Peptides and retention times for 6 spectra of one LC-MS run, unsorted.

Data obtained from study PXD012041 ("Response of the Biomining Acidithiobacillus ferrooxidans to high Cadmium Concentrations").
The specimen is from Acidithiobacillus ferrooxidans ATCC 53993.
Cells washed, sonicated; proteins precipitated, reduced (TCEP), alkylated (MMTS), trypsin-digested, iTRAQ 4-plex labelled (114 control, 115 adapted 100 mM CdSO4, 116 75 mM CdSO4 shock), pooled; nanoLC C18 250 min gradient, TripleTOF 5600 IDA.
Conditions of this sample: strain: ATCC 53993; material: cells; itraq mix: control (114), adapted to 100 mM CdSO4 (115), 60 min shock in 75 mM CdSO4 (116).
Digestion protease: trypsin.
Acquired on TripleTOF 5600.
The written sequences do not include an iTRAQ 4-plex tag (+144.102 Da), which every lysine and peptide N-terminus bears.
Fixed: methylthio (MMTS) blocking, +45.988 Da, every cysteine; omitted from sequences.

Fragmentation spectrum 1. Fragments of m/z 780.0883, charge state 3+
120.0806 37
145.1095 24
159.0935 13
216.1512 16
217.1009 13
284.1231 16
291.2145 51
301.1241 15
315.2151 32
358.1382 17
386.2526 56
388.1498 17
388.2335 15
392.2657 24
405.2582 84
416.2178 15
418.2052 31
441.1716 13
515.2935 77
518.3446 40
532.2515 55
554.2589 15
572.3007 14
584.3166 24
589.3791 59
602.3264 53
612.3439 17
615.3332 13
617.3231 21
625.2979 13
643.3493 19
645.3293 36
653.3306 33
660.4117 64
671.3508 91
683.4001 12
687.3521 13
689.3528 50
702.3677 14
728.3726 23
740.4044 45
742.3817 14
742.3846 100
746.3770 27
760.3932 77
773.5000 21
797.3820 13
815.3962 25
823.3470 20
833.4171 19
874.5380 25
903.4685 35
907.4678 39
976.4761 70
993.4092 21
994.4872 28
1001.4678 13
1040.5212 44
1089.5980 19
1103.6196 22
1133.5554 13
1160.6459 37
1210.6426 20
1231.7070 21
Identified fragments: 120.0806 -> imm(F), 145.1095 -> cleaved tag, 291.2145 -> y1, 315.2151 -> b2, 386.2526 -> b3, 388.2335 -> y2-NH3, 405.2582 -> y2, 515.2935 -> b4, 518.3446 -> y3, 584.3166 -> b5-H2O, 589.3791 -> y4, 602.3264 -> b5, 660.4117 -> y5, 671.3508 -> b6-H2O, 689.3528 -> b6, 742.3846 -> b7-H2O, 760.3932 -> b7, 773.5000 -> y6, 874.5380 -> y7, 903.4685 -> y18-H2O^2, 907.4678 -> b8, 976.4761 -> b9-H2O, 994.4872 -> b9, 1103.6196 -> y10, 1160.6459 -> y11
Candidate: AVAESSAFSIAGGGDTIAAINK
Match probability: 99%
tR = 111.0 min

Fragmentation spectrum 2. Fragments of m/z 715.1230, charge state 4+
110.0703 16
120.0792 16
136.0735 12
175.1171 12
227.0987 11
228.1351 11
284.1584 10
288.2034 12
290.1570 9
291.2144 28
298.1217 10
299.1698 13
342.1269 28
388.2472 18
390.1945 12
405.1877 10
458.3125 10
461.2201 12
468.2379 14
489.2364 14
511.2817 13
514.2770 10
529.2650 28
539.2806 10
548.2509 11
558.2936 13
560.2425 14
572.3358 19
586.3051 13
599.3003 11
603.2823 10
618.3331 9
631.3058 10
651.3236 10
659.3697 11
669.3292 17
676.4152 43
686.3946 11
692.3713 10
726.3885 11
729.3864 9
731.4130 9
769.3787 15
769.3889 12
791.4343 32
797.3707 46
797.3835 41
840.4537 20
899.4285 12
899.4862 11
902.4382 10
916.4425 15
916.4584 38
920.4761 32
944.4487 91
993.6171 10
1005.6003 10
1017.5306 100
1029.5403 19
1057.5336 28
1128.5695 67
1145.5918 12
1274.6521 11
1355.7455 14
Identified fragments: 110.0703 -> imm(H), 120.0792 -> imm(F), 175.1171 -> y1, 228.1351 -> int. IN, 299.1698 -> int. AIN, 342.1269 -> int. PED, 390.1945 -> b5-H2O^2, 458.3125 -> y4, 529.2650 -> b7^2, 651.3236 -> b4-H2O, 669.3292 -> b4, 676.4152 -> y6, 769.3889 -> a5, 791.4343 -> y7, 797.3835 -> b5, 916.4584 -> a6, 920.4761 -> y8, 944.4487 -> b6, 1017.5306 -> y9, 1029.5403 -> a7, 1057.5336 -> b7, 1128.5695 -> b8, 1145.5918 -> y11, 1274.6521 -> y12
Candidate: WHSNQFIAINVEEGAPEDFAAIVR
Match probability: 99%
tR = 146.1 min

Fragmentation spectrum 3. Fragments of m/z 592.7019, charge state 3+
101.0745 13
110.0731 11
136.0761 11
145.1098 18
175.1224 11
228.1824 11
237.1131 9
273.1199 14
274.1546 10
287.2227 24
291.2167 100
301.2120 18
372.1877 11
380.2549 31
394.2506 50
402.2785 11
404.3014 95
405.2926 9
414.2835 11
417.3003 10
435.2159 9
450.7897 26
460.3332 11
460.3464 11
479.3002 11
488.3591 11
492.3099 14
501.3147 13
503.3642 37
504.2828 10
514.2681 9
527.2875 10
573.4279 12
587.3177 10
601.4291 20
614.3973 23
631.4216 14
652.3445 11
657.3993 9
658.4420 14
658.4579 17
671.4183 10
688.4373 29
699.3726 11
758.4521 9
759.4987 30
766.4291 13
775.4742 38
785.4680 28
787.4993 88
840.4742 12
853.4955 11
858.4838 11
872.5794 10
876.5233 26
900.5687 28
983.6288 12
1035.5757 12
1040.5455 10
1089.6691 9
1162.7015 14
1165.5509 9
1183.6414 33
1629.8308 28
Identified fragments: 145.1098 -> cleaved tag, 273.1199 -> int. SGQ, 291.2167 -> y1, 301.2120 -> b3^2, 372.1877 -> int. SGQV, 394.2506 -> b5^2, 404.3014 -> y2, 417.3003 -> b1, 450.7897 -> b6^2, 460.3464 -> a2, 492.3099 -> b7-H2O^2, 501.3147 -> b7^2, 503.3642 -> y3, 573.4279 -> a3, 601.4291 -> b3, 614.3973 -> y4-NH3, 631.4216 -> y4, 658.4420 -> b4, 671.4183 -> y5-NH3, 688.4373 -> y5, 758.4521 -> y6-NH3, 775.4742 -> y6, 787.4993 -> b5, 872.5794 -> a6, 876.5233 -> y7, 900.5687 -> b6, 983.6288 -> b7-H2O
Candidate: KALGELTSGQVLK
Match probability: 99%
tR = 76.6 min

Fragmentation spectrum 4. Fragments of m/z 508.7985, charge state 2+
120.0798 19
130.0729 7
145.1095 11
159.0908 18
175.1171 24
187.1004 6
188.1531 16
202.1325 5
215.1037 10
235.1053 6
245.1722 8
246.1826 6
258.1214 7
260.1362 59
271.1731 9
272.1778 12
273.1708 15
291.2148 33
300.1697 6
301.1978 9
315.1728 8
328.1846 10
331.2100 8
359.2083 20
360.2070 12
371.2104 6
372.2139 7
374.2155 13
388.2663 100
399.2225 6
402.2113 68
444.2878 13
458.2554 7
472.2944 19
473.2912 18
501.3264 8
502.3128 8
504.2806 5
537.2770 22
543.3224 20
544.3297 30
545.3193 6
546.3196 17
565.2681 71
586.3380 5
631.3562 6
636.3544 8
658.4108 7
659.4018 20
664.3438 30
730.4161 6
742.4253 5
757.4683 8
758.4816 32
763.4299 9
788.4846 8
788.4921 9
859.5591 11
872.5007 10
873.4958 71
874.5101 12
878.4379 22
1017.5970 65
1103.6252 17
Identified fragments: 145.1095 -> cleaved tag, 159.0908 -> imm(W), 175.1171 -> y1, 260.1362 -> b1, 271.1731 -> y2-NH3, 331.2100 -> a2, 359.2083 -> b2, 444.2878 -> a3, 472.2944 -> b3, 543.3224 -> b4, 545.3193 -> y4, 658.4108 -> y5, 757.4683 -> y6
Candidate: DVLAWLR
Match probability: 99%
tR = 116.5 min

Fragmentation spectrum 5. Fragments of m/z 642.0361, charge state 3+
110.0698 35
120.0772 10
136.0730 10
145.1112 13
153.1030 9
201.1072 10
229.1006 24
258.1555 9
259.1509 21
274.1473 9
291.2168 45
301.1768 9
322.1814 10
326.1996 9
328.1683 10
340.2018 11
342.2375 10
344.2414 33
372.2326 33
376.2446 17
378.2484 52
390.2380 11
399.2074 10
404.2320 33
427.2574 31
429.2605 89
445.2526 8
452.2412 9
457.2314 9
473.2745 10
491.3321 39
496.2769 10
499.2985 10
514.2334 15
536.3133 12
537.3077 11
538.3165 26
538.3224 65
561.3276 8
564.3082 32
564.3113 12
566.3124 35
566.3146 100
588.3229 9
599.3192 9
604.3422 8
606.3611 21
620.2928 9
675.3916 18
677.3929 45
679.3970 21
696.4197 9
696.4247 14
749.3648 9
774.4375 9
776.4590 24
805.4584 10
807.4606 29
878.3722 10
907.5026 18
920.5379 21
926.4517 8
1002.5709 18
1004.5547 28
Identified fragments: 110.0698 -> imm(H), 229.1006 -> int. PM, 259.1509 -> b2, 291.2168 -> y1, 328.1683 -> int. PMV, 340.2018 -> b6^2, 344.2414 -> a3, 372.2326 -> b3, 378.2484 -> y2, 399.2074 -> int. PMVA, 404.2320 -> b7^2, 429.2605 -> b4, 445.2526 -> y7-H2O^2, 491.3321 -> y3, 514.2334 -> int. PMVAD, 538.3224 -> a5, 566.3124 -> b10-NH3^2, 566.3146 -> b5, 606.3611 -> y4, 677.3929 -> y5, 679.3970 -> b6, 776.4590 -> y6, 807.4606 -> b7, 907.5026 -> y7, 920.5379 -> b8, 1004.5547 -> y8
Candidate: GGIGHIQLPMVADLSK
Match probability: 99%
tR = 122.4 min

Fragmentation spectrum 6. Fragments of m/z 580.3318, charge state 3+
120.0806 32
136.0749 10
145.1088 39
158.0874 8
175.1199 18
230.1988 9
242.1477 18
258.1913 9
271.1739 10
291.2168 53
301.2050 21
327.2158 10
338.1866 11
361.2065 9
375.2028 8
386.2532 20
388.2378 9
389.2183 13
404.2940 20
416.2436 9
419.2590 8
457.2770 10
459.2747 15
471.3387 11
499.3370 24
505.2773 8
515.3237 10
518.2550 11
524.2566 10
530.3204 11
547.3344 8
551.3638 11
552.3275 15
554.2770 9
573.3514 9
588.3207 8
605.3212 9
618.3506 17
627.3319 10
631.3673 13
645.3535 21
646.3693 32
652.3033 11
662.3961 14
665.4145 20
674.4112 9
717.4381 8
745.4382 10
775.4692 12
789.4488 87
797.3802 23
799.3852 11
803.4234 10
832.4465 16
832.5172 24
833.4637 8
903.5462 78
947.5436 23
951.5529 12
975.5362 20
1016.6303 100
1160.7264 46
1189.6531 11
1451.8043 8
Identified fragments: 120.0806 -> imm(F), 145.1088 -> cleaved tag, 291.2168 -> y1, 375.2028 -> int. NFL, 404.2940 -> y2, 551.3638 -> y3, 665.4145 -> y4, 674.4112 -> b3, 789.4488 -> b4, 975.5362 -> b5
Candidate: WAKDWVNFLK
Match probability: 99%
tR = 123.6 min